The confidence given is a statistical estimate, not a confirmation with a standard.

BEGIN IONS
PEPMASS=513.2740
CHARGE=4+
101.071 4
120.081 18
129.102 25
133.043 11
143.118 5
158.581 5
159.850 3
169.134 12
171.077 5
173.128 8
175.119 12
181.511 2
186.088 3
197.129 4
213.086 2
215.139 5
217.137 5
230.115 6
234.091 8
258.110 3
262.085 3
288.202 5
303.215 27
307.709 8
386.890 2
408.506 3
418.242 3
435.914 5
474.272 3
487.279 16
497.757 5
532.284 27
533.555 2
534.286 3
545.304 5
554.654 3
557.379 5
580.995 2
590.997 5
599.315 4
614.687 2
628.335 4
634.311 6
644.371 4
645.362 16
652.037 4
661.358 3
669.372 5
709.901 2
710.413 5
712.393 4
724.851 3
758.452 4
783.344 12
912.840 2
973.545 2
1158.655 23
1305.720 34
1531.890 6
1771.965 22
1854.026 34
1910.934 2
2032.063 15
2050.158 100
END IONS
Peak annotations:
y1+ 175.119
y2+ 303.215
y3+ 418.242
y4+ 532.284
y5+ 645.362
y6+ 758.452
y9+ 973.545
y9++ 487.279
y11+ 1158.655
y11+++ 386.890
y12+ 1305.720
y12+++ 435.914
y13++ 709.901
y14+ 1531.890
b2+ 262.085
y5-NH3+ 628.335
y16-NH3+ 1771.965
a1+ 133.043
a2+ 234.091
internal TQ 230.115
internal QE 258.110
imm. Q 101.071
imm. F 120.081
Top hit: C[Carbamidomethyl]TQELLFGKGSALINDKR
ID confidence: confident
Elemental formula: C88H148N26O28S
Explained intensity: 44%
Species: Escherichia coli
Order taken from the database: C1-T2, Q3-E4, G8-K9, G10-A12

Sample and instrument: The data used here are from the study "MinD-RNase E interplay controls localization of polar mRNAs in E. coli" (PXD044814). Organism(s): Escherichia coli. Minicells purified and lysed; anti-GFP pull-down of MS2-GFP-bound mRNA-protein complexes; on-bead trypsin digestion, C18 stage tips; nano-UPLC (Easy-nLC1000) 240-min gradient on Q Exactive Plus, HCD; MaxQuant/Perseus analysis. Conditions of this sample: strain: chi1488 (minicell-producing); material: minicells (cell poles); extract: anti-GFP pull-down of MS2-GFP-bound RNA, on-bead tryptic digest. Enzymatic digestion was performed using trypsin. Instrument: Q Exactive Plus. Fragment peaks have been charge-reduced to 1+ wherever their charge could be determined.